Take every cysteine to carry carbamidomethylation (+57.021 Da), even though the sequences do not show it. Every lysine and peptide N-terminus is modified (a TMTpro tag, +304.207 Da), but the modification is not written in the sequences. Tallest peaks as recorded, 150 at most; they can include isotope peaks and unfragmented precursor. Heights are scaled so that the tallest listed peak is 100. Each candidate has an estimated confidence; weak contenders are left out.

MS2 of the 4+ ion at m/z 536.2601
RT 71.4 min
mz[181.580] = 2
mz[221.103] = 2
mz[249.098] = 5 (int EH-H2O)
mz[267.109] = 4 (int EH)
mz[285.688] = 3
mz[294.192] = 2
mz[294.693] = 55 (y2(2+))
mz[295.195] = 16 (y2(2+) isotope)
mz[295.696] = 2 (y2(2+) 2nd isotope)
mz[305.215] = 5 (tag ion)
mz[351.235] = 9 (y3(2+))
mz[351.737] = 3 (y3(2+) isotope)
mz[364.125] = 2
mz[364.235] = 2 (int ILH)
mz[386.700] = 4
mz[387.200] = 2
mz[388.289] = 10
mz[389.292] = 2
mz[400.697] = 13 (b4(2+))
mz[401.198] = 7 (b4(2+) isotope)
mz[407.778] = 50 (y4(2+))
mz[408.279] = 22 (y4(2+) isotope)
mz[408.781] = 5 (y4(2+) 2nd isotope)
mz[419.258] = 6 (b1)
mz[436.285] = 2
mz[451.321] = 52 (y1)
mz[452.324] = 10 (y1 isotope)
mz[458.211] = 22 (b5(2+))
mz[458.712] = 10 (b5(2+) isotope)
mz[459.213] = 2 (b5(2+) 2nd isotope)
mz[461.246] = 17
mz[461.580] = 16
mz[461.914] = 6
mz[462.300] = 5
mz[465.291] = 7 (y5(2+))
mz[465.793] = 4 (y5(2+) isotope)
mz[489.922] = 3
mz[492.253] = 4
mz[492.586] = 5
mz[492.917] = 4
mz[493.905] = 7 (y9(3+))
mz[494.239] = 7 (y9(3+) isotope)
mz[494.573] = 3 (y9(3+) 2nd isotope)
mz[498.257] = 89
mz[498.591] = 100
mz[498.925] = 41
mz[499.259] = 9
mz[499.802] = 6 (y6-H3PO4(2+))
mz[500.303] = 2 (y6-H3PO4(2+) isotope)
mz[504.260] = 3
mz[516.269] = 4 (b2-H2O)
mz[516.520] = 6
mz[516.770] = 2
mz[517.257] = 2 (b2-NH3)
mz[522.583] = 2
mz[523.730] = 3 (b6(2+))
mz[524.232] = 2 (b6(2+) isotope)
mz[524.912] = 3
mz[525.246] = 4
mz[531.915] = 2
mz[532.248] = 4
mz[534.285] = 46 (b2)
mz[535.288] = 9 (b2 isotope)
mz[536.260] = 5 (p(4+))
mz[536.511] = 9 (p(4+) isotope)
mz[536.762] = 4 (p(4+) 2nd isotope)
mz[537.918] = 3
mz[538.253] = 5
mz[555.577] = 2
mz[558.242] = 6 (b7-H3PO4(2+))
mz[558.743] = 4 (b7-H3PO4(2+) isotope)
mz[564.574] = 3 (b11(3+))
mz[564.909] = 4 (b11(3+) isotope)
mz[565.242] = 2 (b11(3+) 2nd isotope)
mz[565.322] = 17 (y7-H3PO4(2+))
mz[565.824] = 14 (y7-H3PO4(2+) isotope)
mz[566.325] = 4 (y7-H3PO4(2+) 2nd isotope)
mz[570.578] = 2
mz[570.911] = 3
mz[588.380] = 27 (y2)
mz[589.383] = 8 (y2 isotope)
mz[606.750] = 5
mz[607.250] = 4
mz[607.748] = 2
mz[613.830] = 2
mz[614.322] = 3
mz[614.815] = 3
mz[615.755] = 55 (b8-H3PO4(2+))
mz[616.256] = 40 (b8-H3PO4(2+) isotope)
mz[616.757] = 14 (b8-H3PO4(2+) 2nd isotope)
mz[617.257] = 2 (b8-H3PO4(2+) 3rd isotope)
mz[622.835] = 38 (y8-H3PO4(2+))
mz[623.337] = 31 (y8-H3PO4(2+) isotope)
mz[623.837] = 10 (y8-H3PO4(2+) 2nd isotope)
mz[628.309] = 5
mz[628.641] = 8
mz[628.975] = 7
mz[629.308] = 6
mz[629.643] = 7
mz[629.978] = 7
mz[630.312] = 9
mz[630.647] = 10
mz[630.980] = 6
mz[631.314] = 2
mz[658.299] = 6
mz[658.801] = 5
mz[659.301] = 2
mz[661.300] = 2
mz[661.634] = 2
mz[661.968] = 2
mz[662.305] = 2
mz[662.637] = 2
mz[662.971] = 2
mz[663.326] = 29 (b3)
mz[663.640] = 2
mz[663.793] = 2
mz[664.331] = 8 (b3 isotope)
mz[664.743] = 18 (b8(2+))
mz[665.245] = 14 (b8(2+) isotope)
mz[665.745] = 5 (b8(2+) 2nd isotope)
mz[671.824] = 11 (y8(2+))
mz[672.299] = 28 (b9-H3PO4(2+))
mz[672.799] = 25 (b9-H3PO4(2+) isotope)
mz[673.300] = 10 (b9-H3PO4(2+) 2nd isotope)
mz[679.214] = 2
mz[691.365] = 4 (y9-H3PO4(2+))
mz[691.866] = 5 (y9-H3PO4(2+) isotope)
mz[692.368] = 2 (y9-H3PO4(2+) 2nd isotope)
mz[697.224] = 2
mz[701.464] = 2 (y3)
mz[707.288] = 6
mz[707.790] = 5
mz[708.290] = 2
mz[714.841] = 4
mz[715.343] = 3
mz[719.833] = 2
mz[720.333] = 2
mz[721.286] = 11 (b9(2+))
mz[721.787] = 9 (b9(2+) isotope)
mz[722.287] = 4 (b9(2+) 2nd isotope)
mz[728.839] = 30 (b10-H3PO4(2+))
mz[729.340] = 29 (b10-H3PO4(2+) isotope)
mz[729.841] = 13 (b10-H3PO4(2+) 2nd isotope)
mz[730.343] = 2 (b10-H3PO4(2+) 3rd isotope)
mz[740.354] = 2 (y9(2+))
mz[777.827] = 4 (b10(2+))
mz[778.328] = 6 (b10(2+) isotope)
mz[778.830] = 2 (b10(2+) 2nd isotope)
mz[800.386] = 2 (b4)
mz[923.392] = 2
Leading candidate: NDEHDMS[Phospho]DILHK [confident, 99%]
Formula: C75[13C]14H143N20[15N]4O32PS; Monoisotopic mass: 2141.0110 Da; Mass error: +0.2 ppm; Explained intensity: 65%; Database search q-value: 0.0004; Protein: Dihydrofolate synthase/folylpolyglutamate synthase (PF3D7_1324800, Q8IE69); Residues: 36-47; Organism: Plasmodium falciparum

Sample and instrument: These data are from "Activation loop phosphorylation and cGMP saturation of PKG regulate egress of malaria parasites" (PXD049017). Derived from Plasmodium falciparum 3D7. Sample conditions: strain: 3D7; material: schizonts; treatment: compound 2 for 2 h then washout for 15 min; extract: phosphopeptides (SMOAC TiO2 and Fe-NTA), high pH reversed-phase fraction; tmt mix: PKG-GFP control, pkg T695A and pkg T695E lines (rapamycin treated), 3 biological x 2 technical replicates; fraction: 4. Protein cleavage by trypsin. Acquisition: CID on Orbitrap Eclipse.